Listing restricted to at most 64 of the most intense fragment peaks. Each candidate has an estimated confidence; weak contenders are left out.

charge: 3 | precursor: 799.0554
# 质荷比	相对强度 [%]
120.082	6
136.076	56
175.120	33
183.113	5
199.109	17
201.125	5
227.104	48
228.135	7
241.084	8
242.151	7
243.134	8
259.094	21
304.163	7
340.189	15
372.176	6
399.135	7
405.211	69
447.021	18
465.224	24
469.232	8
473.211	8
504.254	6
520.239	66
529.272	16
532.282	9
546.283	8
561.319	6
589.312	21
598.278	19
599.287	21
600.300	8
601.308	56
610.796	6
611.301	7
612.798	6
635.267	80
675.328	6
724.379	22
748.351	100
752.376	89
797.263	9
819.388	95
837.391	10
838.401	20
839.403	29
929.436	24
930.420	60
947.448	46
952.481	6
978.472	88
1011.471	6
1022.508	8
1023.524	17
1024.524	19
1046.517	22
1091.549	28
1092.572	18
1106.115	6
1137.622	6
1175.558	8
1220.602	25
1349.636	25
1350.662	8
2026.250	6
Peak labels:
mz,ion
120.082,immonium F
136.076,immonium Y
175.120,y1
199.109,int PE-CO
227.104,int PE
228.135,int VQ
241.084,int EE-H2O
243.134,int EI
259.094,int EE
304.163,y2
340.189,int PEI
372.176,int EIE
405.211,y3
465.224,y8-H2O^2+
469.232,int PEIE
520.239,y4
546.283,b8^2+
561.319,a4
589.312,b4
598.278,int PEIEE
635.267,y5
675.328,b10^2+
724.379,a5
748.351,y6
752.376,b5
819.388,y7
929.436,y8-H2O
930.420,y8-NH3
947.448,y8
978.472,b7
1046.517,y9
1091.549,b8
1175.558,y10
1220.602,b9
1349.636,b10
Plausible peptides:
- [+43.0058]-ERIFYPEIEEVQALDDTER (prob. 99%)
Backbone bonds with an ion: 14 of 18; Protein match: Deoxyuridine 5'-triphosphate nucleotidohydrolase, mitochondrial (DUT, P33316); Protein positions: 223-241; Taxon: Homo sapiens; Measured neutral mass: 2394.144 Da; Residues whose order the peaks leave open: E1-F4, P6-E7

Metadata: The sample was sourced from Homo sapiens. For these spectra the fragmentation method was HCD.